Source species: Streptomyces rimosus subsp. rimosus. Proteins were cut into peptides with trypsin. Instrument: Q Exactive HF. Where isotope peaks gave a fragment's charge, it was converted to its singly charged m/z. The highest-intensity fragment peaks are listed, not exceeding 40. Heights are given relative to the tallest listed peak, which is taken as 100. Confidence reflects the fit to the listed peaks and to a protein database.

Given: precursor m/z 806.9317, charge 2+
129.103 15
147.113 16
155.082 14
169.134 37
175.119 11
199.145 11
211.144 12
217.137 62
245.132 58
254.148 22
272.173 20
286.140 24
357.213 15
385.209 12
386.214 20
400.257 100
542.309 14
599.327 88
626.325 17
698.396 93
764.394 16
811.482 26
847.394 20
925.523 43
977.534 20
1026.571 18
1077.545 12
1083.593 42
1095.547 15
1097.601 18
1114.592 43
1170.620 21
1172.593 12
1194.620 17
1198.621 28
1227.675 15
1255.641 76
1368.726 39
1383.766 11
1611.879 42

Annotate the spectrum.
{"698.396": "y7", "599.327": "y6", "1255.641": "y13", "217.137": "a2", "245.132": "b2", "925.523": "y9", "1083.593": "y11", "1368.726": "y14", "1198.621": "y12", "811.482": "y8", "286.140": "int. LGD", "386.214": "y3", "272.173": "y2", "1026.571": "y10", "542.309": "y5", "175.119": "y1"}

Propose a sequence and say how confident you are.
LMLGDGTNIVGGVNPR - probable